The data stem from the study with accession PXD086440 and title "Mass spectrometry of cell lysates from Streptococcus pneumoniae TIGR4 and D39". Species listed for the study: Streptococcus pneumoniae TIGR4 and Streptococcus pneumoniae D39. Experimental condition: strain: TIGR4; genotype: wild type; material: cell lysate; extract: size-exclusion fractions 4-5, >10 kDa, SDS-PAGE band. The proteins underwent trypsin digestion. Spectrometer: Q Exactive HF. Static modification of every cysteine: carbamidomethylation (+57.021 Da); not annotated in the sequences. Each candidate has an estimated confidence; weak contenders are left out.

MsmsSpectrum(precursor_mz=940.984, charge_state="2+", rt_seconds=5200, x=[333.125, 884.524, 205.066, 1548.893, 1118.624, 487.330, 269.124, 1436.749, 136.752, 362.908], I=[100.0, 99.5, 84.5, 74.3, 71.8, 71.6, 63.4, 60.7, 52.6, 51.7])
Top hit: GM(ox)QLSETAYHFLGGLIK (good, 90%)
Elemental formula: C85H133N21O25S | Calculated monoisotopic mass: 1879.9502 Da | Matched intensity: 67% | Cleavages seen: 5 of 16 | Source protein: Glutamine synthetase (glnA, A0A0H2ZNI4) | Position in protein: 268-284 | Order not shown by the fragments: G1-M2, L4-T7, A8-Y9, H10-L12, G13-K17
Identified fragments: b2 205.066 | b3-CH4SO 269.124 | b3 333.125 | y5 487.330 | y8 884.524 | y10 1118.624